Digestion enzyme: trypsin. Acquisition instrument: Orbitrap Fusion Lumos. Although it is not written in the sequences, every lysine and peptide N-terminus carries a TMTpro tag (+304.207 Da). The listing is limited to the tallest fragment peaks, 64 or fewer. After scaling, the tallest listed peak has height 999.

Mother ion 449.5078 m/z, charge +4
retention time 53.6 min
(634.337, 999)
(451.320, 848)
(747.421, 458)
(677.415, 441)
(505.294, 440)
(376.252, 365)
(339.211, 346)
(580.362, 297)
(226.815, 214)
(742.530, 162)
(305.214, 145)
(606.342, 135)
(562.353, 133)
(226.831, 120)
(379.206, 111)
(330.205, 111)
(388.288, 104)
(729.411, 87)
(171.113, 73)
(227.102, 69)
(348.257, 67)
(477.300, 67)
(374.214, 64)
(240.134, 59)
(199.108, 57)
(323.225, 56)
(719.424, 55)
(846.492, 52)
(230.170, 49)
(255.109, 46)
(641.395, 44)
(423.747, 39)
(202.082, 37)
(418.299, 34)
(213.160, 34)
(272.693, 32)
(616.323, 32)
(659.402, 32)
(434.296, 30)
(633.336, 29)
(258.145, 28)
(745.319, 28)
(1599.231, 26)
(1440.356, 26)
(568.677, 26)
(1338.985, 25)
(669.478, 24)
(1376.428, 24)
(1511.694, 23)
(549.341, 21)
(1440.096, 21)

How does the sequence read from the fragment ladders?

Precursor m/z 449.5078, charge 4+, neutral mass 1794.002 Da.

y ladder, starting at 19.018 for water plus a proton, read from the C-terminus:
y1 451.320: +432.302 = K(+304.21)
y2 580.362: +129.042 = E
y3 677.415: +97.053 = P
Final y -> MH+: 1117.59 = a stretch of undetermined residues

Starting from a proton (1.007), the b series reads from the N-terminus:
b1 376.252: +375.245 = A with the terminal +304.21
b2 505.294: +129.042 = E
b3 634.337: +129.043 = E
b4 747.421: +113.084 = L/I
b5 846.492: +99.071 = V

Given the precursor mass, the b ion at 846.492 and the y ion at 677.415 break bonds that are 272.11 apart: a stretch of undetermined residues

Combined: AEELV[gap 272.11]PEK. These steps give only the mass of each gap. L is written for L/I.

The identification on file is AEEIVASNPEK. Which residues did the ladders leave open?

272.11: ASN, 272.112 by calculation
Total: 1794.002 Da calculated, 1794.002 Da from the precursor.

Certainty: 99%
Peak assignments: 634.337 = b3, 451.320 = y1, 747.421 = b4, 677.415 = y3, 505.294 = b2, 376.252 = b1, 339.211 = y3^2+, 580.362 = y2, 305.214 = cleaved tag, 606.342 = a3, 562.353 = y2-H2O, 330.205 = y3-H2O^2+, 729.411 = b4-H2O, 171.113 = internal VA, 227.102 = internal PE, 348.257 = a1, 477.300 = a2, 240.134 = internal VAS-H2O, 199.108 = internal PE-CO, 719.424 = a4, 846.492 = b5, 202.082 = internal SN, 213.160 = internal IV, 616.323 = b3-H2O, 659.402 = y3-H2O, 434.296 = y1-NH3, 258.145 = internal VAS